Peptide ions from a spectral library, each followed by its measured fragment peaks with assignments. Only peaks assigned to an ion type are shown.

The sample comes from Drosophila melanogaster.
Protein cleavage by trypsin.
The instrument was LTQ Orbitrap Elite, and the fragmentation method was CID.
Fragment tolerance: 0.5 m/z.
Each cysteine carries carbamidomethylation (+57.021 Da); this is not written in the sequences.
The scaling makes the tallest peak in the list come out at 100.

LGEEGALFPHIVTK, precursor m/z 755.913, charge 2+
```
	597.29, 33 y(5)
	606.55, 20 y(11) 2+
	652.46, 20 b(7)-H2O
	694.68, 100 y(6)
	695.62, 20 y(6) M+1
	817.64, 30 b(8)
	841.76, 97 y(7)
	842.70, 26 y(7) M+1
	896.62, 33 b(9)-H2O
	954.76, 24 y(8)
	1025.92, 20 y(9)
	1082.83, 41 y(10)
	1083.82, 20 y(10) M+1
	1164.84, 21 b(11)
```
Match confidence: almost certain

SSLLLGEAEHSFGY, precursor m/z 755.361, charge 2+
```
	270.25, 9 b(3)-H2O
	401.33, 11 b(4)
	496.51, 10 b(5)-H2O
	514.38, 14 b(5)
	610.40, 10 y(5)
	665.07, 17 b(13) 2+
	682.47, 8 b(7)-H2O
	721.32, 15 y(6)-H2O
	810.58, 31 y(7)
	811.56, 9 y(7) M+1
	939.63, 22 y(8)
	996.56, 100 y(9)
	997.53, 7 y(9) M+1
	1037.64, 8 b(10)
	1109.71, 29 y(10)
	1110.58, 11 y(10) M+1
	1124.69, 16 b(11)
	1125.76, 7 b(11) M+1
	1271.69, 31 b(12)
	1272.61, 7 b(12) M+1
	1328.71, 14 b(13)
```
Match confidence: almost certain